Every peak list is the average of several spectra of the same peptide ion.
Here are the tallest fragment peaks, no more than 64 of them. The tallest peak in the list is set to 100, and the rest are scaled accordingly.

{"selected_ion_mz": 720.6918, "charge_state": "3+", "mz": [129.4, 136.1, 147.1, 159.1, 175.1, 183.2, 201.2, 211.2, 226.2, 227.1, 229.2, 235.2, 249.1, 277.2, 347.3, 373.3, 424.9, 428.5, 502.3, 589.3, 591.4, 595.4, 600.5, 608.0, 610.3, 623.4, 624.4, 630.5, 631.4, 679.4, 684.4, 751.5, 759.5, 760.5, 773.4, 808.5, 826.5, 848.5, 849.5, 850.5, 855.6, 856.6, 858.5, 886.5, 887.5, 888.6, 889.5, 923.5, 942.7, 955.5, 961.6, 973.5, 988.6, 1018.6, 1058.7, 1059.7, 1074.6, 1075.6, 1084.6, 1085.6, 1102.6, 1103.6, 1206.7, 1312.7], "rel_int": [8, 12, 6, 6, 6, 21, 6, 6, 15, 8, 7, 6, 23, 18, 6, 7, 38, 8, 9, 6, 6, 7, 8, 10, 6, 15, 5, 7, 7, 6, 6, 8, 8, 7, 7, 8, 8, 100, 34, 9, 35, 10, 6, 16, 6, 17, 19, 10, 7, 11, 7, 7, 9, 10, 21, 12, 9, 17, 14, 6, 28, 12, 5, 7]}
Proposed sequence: FEASSHGGLSEPLPQFESLK
ID confidence: confident
Mods: none | Calculated monoisotopic mass: 2159.0535 Da | Intensity explained: 55% | Cleavages seen: 11 of 19
Fragment ions: 147.1 = y1; 347.3 = y3; 623.4 = y5; 751.5 = y6; 848.5 = y7; 424.9 = y7++; 961.6 = y8; 1058.7 = y9; 277.2 = b2; 773.4 = b8; 886.5 = b9; 973.5 = b10; 1102.6 = b11; 600.5 = b12++; 1312.7 = b13; 955.5 = b10-H2O; 1084.6 = b11-H2O; 591.4 = b12-H2O++; 249.1 = a2; 858.5 = a9; 1074.6 = a11; 624.4 = y5 isotope; 849.5 = y7 isotope; 887.5 = b9 isotope; 1059.7 = y9 isotope; 1085.6 = b11-H2O isotope; 1103.6 = b11 isotope

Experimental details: The sample material stems from Zea mays. The method of fragmentation was HCD. Fragment m/z values are accurate only to about 0.5.